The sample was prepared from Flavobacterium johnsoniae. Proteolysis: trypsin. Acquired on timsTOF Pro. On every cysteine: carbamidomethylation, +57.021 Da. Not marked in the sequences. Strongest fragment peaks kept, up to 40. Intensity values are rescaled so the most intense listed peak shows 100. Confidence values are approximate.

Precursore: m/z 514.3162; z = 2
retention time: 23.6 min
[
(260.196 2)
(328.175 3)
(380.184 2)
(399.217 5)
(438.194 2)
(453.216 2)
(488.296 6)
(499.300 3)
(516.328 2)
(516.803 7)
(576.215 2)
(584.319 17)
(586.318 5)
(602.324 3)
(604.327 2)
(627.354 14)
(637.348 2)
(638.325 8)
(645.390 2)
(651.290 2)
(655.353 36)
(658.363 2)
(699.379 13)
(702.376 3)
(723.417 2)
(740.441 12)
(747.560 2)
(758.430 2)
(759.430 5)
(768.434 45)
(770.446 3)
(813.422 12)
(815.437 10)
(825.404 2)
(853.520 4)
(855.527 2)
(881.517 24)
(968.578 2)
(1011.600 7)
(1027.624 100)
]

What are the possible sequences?
RIEANALLK
Confidence in the match: 0.99

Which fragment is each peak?
260.196 is y2, 328.175 is b6²⁺, 584.319 is b5, 627.354 is a6, 637.348 is b6-H2O, 638.325 is b6-NH3, 655.353 is b6, 740.441 is y7-H2O, 758.430 is y7, 768.434 is b7, 853.520 is y8-H2O, 881.517 is b8, 1027.624 is precursor

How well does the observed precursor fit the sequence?
m/z calculated: 514.3166. Resulting error: -0.7 ppm.

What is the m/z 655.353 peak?
m/z 655.353: b6, the first 6 residues (RIEANA), charge 1+.